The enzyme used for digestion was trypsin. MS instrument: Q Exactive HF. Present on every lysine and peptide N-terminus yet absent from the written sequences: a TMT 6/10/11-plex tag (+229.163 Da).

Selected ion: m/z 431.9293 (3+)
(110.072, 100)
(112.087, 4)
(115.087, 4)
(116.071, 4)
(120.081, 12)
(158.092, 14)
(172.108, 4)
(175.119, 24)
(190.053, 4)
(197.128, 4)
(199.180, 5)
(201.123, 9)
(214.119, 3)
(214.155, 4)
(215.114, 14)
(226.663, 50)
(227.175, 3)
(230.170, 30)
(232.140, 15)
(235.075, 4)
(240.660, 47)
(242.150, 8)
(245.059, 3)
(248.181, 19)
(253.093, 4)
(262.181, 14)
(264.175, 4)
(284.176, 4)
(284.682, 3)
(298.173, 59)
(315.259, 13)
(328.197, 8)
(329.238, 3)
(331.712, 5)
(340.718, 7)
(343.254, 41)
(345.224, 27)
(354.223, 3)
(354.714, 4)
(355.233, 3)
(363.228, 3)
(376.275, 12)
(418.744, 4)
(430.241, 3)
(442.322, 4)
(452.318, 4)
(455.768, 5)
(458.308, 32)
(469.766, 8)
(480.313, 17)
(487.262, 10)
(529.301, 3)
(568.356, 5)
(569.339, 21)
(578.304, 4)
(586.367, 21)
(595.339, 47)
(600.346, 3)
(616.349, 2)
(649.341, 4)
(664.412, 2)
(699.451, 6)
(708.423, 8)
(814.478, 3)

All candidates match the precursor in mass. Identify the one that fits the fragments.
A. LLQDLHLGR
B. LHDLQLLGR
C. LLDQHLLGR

Answer: B, LHDLQLLGR.

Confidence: very high, 99%
What each peak is: immonium H 110.072; immonium R-17 112.087; y1-17 158.092; y1 175.119; internal LL-28 199.180; internal LQ-28 214.155; y2-17 215.114; internal LL 227.175; tag ion 230.170; y2 232.140; b2(2+) 240.660; internal LQ 242.150; internal HD 253.093; b3(2+) 298.173; a1 315.259; y3-17 328.197; b1 343.254; y3 345.224; b4(2+) 354.714; internal LQL 355.233; b5(2+) 418.744; a2 452.318; y4 458.308; b2 480.313; y5-17 569.339; y5 586.367; b3 595.339; y6 699.451; b4 708.423; y7 814.478